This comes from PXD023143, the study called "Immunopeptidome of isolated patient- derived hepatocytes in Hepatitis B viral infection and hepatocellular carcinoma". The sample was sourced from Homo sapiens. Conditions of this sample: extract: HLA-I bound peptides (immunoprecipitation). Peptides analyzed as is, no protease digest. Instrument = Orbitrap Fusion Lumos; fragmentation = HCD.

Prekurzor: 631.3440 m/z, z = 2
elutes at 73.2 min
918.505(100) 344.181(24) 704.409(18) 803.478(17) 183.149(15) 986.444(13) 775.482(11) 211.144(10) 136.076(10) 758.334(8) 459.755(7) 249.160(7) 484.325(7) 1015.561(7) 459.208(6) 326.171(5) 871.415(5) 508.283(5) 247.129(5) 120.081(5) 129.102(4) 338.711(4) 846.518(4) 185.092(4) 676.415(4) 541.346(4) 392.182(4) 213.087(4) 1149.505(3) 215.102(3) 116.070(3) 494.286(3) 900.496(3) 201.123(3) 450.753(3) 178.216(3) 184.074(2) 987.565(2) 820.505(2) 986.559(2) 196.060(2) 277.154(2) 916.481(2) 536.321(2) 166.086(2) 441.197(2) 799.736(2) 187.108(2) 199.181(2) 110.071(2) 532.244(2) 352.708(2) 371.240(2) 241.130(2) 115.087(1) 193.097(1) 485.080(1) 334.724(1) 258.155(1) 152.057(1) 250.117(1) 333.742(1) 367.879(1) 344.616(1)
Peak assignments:
247.129 → y(2)
344.181 → y(3)
459.208 → y(4)
258.155 → b(2)
371.240 → b(3)
484.325 → b(4)
541.346 → b(5)
704.409 → b(6)
352.708 → b(6)^2
803.478 → b(7)
918.505 → b(8)
459.755 → b(8)^2
1015.561 → b(9)
508.283 → b(9)^2
326.171 → y(3)-H2O
441.197 → y(4)-H2O
241.130 → b(2)-NH3
900.496 → b(8)-H2O
450.753 → b(8)-H2O^2
676.415 → a(6)
775.482 → a(7)
987.565 → a(9)
183.149 → int(PL-CO)
185.092 → int(DP-CO)
187.108 → int(VD-CO)
211.144 → int(PL)
213.087 → int(DP)
215.102 → int(VD)
136.076 → immonium Y
ID: TRLLGYVDPLD (0.99)
PTMs: none
Elemental formula: C57H92N14O18
Mass error: +1.6 ppm
Share of listed intensity explained: 73%
Bonds covered: 8 of 10
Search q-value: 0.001
Organism: Homo sapiens